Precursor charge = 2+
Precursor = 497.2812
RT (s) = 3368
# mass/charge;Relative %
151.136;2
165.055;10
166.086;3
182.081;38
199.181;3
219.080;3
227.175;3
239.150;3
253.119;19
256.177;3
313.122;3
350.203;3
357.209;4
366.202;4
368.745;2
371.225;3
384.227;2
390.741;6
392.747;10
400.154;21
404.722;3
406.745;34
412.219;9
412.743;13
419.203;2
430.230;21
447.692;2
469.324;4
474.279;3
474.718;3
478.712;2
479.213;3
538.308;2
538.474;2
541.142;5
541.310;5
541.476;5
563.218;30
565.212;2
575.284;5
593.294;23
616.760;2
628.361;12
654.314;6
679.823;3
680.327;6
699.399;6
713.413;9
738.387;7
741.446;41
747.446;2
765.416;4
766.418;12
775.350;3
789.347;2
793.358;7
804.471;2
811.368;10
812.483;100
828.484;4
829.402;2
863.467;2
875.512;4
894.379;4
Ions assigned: 182.081 is y1 +Y; 253.119 is y2 +A; 366.202 is y3 +L; 738.387 is y7; 256.177 is b2 +VR; 628.361 is b6; 741.446 is b7 +L; 371.225 is b7^2+; 812.483 is b8 +A; 406.745 is b8^2+; 239.150 is b2-NH3
Rank 1: VRIGAMLAY - 99%
Molecular formula: C45H76N12O11S | Precursor error: +0.1 ppm | Explained intensity: 46% | Neutral mass: 992.548 Da
Further peaks fit a co-eluting peptide: AASSIYSMY, charge 2, m/z 496.72; its peaks: 313.122 is y2; 400.154 is y3; 430.230 is b5; 563.218 is y4; 593.294 is b6; 680.327 is b7; 811.368 is b8

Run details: Sample origin: Homo sapiens. Recorded for this sample: material: CD34-enriched hematopoietic progenitor cells from mobilized blood; clinical group: benign (no hematological malignancy); extract: HLA class I peptides (W6/32 immunoaffinity); method: nano-LC-MS/MS, Orbitrap Fusion Lumos, CID, positive. Enzyme field: none; sample not digested. The fragmentation method was CID.